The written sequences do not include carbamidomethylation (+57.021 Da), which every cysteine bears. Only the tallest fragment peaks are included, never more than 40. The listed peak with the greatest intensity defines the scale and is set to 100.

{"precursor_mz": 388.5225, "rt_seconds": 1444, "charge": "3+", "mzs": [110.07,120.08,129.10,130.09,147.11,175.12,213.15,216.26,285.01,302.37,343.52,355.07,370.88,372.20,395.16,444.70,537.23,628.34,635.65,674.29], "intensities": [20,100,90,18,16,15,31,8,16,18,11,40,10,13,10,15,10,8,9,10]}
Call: FKVDHCTEK [confident]
PTMs: only the fixed ones; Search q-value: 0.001; Source protein: Mitochondrial genome maintenance protein MGM101 (MGM101, P32787); Organism: Saccharomyces cerevisiae
Annotated peaks: 120.08 imm. F, 129.10 y(1)-H2O, 110.07 imm. H, 130.09 y(1)-NH3, 147.11 y(1), 444.70 b(7) 2+, 537.23 y(4), 395.16 y(6) 2+, 674.29 y(5)

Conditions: Organism of origin: Saccharomyces cerevisiae. Conditions of this sample: material: isolated mitochondria; extract: digitonin-solubilised protein complexes, blue native gel slice; fraction: gel slice 113. Digestion of the proteins employed trypsin. Which instrument? Orbitrap Exploris 480.